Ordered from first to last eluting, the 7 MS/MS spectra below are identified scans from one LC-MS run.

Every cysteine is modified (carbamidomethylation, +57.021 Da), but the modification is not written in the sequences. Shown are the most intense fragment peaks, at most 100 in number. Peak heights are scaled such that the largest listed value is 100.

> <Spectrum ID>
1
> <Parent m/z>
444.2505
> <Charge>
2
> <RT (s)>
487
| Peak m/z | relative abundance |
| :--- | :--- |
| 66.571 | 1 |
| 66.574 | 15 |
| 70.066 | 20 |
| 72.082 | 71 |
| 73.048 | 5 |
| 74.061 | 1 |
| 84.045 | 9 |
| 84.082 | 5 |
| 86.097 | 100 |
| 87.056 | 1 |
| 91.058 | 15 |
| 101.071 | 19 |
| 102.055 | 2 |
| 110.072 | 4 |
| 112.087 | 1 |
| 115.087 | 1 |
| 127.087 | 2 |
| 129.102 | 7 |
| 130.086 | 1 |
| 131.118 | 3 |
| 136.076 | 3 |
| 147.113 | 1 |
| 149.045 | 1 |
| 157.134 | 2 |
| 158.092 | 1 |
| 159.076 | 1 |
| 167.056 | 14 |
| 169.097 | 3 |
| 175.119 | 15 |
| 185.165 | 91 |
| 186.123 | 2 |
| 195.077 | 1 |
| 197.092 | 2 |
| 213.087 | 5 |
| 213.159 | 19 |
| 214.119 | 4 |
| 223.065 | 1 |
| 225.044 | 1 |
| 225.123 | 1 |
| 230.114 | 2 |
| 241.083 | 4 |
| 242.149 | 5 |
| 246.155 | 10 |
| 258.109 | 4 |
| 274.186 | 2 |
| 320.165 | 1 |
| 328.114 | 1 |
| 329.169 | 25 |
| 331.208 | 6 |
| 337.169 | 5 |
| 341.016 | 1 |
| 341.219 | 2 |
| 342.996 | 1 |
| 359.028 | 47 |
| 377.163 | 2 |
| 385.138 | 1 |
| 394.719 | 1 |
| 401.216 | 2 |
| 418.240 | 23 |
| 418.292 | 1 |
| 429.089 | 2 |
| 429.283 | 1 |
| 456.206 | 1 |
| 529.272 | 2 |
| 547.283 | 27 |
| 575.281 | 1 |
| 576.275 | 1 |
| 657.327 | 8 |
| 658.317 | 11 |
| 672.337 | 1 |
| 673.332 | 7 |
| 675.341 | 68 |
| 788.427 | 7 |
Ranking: {"VIQESGVR": "firm, 99%"}
Mass error: -0.9 ppm; Explained intensity: 71%; Residues the ladder does not order: none
Peak annotations:
72.082  imm. V
84.045  imm. E-H2O
86.097  imm. L/I
101.071  imm. Q
102.055  imm. E
112.087  imm. R-NH3
158.092  y1-NH3
175.119  y1
185.165  a2
213.159  b2
230.114  int(QE-CO)
242.149  int(IQ)
258.109  int(QE)
274.186  y2
329.169  y6-H2O++
331.208  y3
341.219  b3
394.719  y7++
401.216  y4-NH3
418.240  y4
529.272  y5-H2O
547.283  y5
657.327  y6-H2O
658.317  y6-NH3
675.341  y6
788.427  y7

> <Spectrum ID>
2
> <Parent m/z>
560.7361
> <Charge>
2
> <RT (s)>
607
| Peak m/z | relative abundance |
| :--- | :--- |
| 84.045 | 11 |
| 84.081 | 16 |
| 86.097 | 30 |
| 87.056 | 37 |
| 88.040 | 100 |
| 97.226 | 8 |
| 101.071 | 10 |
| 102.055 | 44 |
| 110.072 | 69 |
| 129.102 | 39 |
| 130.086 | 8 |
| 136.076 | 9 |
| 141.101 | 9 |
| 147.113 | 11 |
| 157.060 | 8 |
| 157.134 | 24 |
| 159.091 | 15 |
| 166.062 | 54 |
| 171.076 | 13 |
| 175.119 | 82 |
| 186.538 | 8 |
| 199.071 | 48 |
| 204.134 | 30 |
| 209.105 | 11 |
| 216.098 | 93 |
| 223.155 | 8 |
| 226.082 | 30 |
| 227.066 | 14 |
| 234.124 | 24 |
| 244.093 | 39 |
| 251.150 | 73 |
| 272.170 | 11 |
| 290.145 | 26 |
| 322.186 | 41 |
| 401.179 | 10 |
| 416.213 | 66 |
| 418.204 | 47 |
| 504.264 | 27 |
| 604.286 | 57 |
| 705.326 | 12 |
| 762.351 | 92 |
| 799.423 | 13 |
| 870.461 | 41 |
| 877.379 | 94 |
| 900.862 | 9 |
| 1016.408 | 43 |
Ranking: {"NEDGTWQDR": "firm, 99%"}
Mass error: -0.4 ppm; Explained intensity: 52%; Residues the ladder does not order: N1-E2
Peak annotations:
84.045  imm. E-H2O
87.056  a1
88.040  imm. D
101.071  imm. Q
102.055  imm. E
159.091  imm. W
175.119  y1
216.098  a2
226.082  b2-H2O
227.066  b2-NH3
244.093  b2
290.145  y2
401.179  y3-NH3
418.204  y3
604.286  y4
705.326  y5
762.351  y6
877.379  y7

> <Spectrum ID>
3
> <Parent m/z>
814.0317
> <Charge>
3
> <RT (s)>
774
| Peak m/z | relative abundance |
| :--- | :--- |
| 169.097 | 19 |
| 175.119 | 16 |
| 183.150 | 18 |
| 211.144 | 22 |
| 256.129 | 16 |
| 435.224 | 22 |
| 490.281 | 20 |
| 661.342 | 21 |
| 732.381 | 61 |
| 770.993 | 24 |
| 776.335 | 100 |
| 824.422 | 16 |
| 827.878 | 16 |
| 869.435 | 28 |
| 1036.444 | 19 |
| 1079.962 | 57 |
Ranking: {"IPASCEQNQGGEYHHAGNPAFR": "good, 90%"}
Mass error: -1.7 ppm; Explained intensity: 92%; Residues the ladder does not order: C5-Q7, N8-H14, G17-N18, P19-F21
Peak annotations:
169.097  int(PA)
175.119  y1
183.150  a2
211.144  b2
256.129  int(PAS)
435.224  y8++
490.281  y4
661.342  y6
732.381  y7
776.335  y21+++
827.878  y15++
869.435  y8
1036.444  y18++
1079.962  y19++

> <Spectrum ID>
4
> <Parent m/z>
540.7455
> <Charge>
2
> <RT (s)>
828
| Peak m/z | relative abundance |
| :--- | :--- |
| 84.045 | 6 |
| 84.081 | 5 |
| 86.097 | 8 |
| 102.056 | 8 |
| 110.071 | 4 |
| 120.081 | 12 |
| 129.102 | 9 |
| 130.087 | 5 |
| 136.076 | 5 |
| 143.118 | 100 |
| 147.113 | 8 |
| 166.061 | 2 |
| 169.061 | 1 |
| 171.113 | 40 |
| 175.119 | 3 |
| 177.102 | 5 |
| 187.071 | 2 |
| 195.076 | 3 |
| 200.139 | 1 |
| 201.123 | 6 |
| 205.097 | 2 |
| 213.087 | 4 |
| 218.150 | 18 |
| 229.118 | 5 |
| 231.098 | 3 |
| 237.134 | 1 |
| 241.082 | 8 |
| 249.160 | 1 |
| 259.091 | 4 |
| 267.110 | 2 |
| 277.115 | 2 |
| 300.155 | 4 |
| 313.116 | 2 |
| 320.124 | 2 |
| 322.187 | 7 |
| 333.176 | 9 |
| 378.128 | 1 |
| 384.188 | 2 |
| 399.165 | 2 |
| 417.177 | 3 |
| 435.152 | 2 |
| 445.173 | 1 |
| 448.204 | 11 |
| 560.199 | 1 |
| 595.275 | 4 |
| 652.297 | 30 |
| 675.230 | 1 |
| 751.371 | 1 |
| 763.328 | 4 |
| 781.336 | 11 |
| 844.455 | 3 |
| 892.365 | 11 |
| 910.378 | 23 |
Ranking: {"AVEEGFDDAK": "firm, 99%"}
Mass error: -0.6 ppm; Explained intensity: 86%; Residues the ladder does not order: A1-V2
Peak annotations:
84.045  imm. E-H2O
84.081  imm. K-NH3
102.056  imm. E
120.081  imm. F
129.102  y1-H2O
130.087  y1-NH3
143.118  a2
147.113  y1
169.061  int(EG-H2O)
171.113  b2
177.102  int(GF-CO)
187.071  int(EG)
200.139  y2-H2O
201.123  y2-NH3
205.097  int(GF)
218.150  y2
229.118  int(VE)
231.098  int(EE-CO)
241.082  int(EE-H2O)
259.091  int(EE)
300.155  b3
320.124  int(GFD)
333.176  y3
378.128  int(FDD)
435.152  int(GFDD)
448.204  y4
595.275  y5
652.297  y6
763.328  y7-H2O
781.336  y7
892.365  y8-H2O
910.378  y8

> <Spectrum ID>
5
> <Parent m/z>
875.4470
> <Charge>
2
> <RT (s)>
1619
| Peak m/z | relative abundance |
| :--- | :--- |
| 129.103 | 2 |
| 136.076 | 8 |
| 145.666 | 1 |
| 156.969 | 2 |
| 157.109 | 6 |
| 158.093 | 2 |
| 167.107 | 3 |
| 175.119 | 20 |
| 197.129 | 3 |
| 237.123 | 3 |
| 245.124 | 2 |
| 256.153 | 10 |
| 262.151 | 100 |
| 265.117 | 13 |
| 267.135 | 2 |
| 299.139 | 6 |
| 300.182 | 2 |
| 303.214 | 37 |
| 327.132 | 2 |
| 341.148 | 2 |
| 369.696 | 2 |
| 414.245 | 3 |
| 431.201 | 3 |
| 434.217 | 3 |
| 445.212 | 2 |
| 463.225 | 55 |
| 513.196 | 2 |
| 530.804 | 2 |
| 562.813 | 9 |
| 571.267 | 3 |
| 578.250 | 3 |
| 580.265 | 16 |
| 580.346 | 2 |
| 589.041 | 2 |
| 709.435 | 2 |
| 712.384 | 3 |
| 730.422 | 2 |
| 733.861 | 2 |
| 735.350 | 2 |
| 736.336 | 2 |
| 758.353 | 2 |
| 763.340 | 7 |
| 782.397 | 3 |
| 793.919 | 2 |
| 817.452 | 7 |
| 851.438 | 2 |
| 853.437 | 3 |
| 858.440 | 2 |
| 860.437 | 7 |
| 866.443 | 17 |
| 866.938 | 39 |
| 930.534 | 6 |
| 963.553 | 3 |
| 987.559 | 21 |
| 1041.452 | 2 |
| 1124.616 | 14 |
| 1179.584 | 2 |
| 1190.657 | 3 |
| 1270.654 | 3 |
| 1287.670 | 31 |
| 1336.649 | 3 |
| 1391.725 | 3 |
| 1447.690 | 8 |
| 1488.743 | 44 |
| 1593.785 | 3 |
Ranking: {"YYGELHGLSGAALDKR": "firm, 99%"}
Mass error: -2.9 ppm; Explained intensity: 38%; Residues the ladder does not order: G3-E4, G10-D14
Peak annotations:
136.076  imm. Y
157.109  y1-H2O
158.093  y1-NH3
175.119  y1
299.139  a2
303.214  y2
327.132  b2
513.196  b4
562.813  y11++
712.384  y14++
730.422  y7
735.350  a6
763.340  b6
793.919  y15++
817.452  y8
866.443  precursor-H2O++
866.938  precursor-NH3++
930.534  y9
987.559  y10
1124.616  y11
1447.690  b14

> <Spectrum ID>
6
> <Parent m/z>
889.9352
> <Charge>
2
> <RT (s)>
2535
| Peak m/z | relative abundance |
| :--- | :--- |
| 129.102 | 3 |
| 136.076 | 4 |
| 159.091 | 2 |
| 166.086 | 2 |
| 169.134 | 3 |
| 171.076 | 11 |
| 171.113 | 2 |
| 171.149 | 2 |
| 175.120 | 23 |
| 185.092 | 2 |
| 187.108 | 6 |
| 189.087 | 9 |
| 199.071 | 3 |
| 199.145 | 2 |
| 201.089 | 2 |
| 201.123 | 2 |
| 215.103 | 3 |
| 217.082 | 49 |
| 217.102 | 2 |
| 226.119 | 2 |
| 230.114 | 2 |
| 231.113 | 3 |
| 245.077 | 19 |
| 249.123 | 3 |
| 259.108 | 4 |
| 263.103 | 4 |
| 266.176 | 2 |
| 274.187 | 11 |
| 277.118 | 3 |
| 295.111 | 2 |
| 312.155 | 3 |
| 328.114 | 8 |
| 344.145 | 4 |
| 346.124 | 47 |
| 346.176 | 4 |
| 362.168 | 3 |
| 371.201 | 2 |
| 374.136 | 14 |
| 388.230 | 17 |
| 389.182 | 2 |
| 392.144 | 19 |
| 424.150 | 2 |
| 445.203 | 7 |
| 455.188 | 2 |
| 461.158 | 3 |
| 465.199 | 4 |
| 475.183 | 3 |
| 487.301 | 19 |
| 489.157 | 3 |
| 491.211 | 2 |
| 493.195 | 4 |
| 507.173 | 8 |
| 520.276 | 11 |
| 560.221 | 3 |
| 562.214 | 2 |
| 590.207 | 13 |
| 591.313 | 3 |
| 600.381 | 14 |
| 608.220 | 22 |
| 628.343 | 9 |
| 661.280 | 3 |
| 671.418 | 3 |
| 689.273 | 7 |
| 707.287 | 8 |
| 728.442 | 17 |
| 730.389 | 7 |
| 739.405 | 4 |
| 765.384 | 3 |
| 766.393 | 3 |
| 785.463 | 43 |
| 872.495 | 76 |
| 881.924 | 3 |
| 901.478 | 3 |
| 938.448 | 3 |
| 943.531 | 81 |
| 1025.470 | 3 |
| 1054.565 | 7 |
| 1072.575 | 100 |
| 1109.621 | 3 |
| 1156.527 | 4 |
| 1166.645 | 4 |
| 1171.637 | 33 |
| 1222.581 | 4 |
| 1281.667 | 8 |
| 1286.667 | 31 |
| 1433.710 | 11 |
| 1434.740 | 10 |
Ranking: {"TDEFDVEASGGAIVNVR": "firm, 99%"}
Mass error: +4.3 ppm; Explained intensity: 81%; Residues the ladder does not order: T1-D2
Peak annotations:
175.120  y1
187.108  int(DV-CO)
189.087  a2
199.071  b2-H2O
201.089  int(EA)
215.103  int(DV)
217.082  b2
245.077  int(DE)
249.123  int(EF-CO)
259.108  int(EF-H2O)
263.103  int(FD)
274.187  y2
277.118  int(EF)
328.114  b3-H2O
344.145  int(DVE)
346.124  b3
362.168  int(FDV)
371.201  y3-NH3
374.136  int(DEF-H2O)
388.230  y3
392.144  int(DEF)
465.199  a4
475.183  b4-H2O
487.301  y4
491.211  int(EFDV)
493.195  b4
507.173  int(DEFD)
590.207  b5-H2O
600.381  y5
608.220  b5
671.418  y6
689.273  b6-H2O
707.287  b6
728.442  y7
785.463  y8
872.495  y9
943.531  y10
1054.565  y11-H2O
1072.575  y11
1171.637  y12
1286.667  y13

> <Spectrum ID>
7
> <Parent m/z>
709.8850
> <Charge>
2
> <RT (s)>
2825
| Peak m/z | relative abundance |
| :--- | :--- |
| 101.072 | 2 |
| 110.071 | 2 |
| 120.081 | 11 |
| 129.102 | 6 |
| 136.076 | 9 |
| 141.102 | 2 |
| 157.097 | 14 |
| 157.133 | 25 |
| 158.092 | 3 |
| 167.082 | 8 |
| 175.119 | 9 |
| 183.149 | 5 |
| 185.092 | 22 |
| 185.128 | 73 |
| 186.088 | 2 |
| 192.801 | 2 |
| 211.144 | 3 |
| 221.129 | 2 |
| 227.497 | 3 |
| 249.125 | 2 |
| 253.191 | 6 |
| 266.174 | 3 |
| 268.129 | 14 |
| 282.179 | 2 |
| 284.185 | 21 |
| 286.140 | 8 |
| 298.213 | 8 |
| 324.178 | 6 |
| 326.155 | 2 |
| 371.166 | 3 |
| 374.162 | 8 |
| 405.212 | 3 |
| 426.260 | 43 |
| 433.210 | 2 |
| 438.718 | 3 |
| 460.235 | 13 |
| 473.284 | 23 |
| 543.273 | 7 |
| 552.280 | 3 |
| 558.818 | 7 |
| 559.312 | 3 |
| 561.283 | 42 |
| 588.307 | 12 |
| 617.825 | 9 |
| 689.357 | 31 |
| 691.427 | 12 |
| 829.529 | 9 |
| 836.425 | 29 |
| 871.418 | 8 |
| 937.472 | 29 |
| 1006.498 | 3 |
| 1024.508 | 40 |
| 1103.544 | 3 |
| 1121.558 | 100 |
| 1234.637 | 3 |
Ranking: {"LALPSTFTDANLR": "firm, 99%"}
Mass error: -0.8 ppm; Explained intensity: 77%; Residues the ladder does not order: L1-A2, A10-L12
Peak annotations:
120.081  imm. F
157.097  int(PS-CO)
157.133  a2
158.092  y1-NH3
167.082  int(PS-H2O)
175.119  y1
183.149  int(LP-CO)
185.092  int(PS)
185.128  b2
186.088  int(AN)
211.144  int(LP)
221.129  int(TF-CO)
249.125  int(TF)
268.129  int(PST-H2O)
282.179  int(ALP)
286.140  int(PST)
298.213  b3
433.210  int(PSTF)
460.235  y8-H2O++
473.284  y4
552.280  y10-H2O++
561.283  y10++
588.307  y5
617.825  y11++
689.357  y6
836.425  y7
937.472  y8
1006.498  y9-H2O
1024.508  y9
1103.544  y10-H2O
1121.558  y10
1234.637  y11

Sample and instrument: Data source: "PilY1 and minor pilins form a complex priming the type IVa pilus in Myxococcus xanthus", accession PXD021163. Material from Myxococcus xanthus DK 1622 was analysed. Recorded for this sample: strain: DK1622 derivative. Digestion was done with trypsin. Spectra from Q Exactive.